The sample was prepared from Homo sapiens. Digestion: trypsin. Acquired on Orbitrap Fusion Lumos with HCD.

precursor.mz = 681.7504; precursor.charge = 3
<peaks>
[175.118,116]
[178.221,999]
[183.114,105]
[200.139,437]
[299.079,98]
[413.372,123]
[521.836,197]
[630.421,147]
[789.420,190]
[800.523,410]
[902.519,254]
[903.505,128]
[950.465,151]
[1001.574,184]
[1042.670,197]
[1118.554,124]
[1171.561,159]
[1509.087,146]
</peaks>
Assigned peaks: y8 at 800.523, b10 at 902.519, y9++ at 521.836, y9 at 1042.670, b9 at 789.420, b11 at 1001.574, y6 at 630.421
Candidates:
1) KGAAYGLAGLVK(+114.04)GLGILSLK, probability 0.90
Formula: C94H163N25O25 | Calculated monoisotopic mass: 2042.2252 Da | Matched intensity: 38% | Protein: Stalled ribosome sensor GCN1 (GCN1, Q92616) | Protein positions: 1395-1414